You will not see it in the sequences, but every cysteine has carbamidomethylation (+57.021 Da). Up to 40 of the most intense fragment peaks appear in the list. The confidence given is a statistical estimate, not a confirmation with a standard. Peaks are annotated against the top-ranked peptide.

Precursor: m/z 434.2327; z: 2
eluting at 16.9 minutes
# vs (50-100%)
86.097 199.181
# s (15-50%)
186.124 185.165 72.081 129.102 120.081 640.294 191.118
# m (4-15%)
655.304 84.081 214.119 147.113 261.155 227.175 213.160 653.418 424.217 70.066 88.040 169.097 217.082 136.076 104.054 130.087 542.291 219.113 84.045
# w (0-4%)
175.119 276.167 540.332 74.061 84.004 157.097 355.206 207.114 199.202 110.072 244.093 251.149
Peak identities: 175.119 y1 +R, 276.167 y2 +T, 655.304 y5 +SYE, 213.160 b2 +IV, 185.165 a2, 72.081 immonium V, 74.061 immonium T, 84.045 immonium E-H2O, 86.097 immonium L/I, 136.076 immonium Y
Peptide candidates:
- IVSYETR: possible
- LISEYNK via the M+1 peak: unlikely
Another sequence also explains some of the peaks.
Observed mass: 866.451 Da

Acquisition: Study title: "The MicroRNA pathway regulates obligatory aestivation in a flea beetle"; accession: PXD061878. The sample is from Psylliodes chrysocephalus. Sample details: material: whole body, adult females (pool of 4). Cleavage enzyme: trypsin. Recorded with HCD fragmentation (instrument: Q Exactive).